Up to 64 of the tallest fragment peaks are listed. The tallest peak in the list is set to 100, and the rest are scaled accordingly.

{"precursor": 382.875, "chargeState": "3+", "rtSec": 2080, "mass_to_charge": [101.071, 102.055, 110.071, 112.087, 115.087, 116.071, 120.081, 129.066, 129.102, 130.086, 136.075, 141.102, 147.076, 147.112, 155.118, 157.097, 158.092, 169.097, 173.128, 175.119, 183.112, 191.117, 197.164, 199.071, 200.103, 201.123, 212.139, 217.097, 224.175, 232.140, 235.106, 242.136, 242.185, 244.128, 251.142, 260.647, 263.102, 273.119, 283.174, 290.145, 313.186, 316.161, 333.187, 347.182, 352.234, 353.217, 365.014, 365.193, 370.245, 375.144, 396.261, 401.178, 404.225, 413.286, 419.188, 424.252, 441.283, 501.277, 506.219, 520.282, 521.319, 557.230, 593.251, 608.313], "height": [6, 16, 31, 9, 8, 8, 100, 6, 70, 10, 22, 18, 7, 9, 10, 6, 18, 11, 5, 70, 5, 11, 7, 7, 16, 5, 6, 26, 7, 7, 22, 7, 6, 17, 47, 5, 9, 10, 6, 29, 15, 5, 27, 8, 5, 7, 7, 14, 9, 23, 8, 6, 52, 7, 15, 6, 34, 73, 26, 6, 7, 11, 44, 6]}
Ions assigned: 175.119 = y1 +R, 290.145 = y2 +D, 419.188 = y3 +E, 506.219 = y4 +S, 593.251 = y5 +S, 242.185 = b2 +KL, 370.245 = b3 +Q, 441.283 = b4 +A, 158.092 = y1-NH3, 273.119 = y2-NH3, 401.178 = y3-H2O, 224.175 = b2-H2O, 352.234 = b3-H2O, 353.217 = b3-NH3, 424.252 = b4-NH3, 212.139 = b4-H2O++, 413.286 = a4, 313.186 = int(LQA), 101.071 = immonium Q, 102.055 = immonium E, 112.087 = immonium R-NH3
Putative peptide: KLQALSSEDR
Match confidence: 99%
Mods: none | Elemental formula: C47H83N15O18 | Calculated monoisotopic mass: 1145.6041 Da | Measured neutral mass: 1145.603 Da | Order not fixed by the main ion series: K1-L2

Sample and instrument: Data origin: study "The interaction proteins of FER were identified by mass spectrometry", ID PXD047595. Derived from Arabidopsis thaliana. Conditions of this sample: genotype: FER-GFP transgenic; treatment: FER-GFP pull-down. The digestion used trypsin. Recorded with HCD fragmentation (instrument: Q Exactive Plus).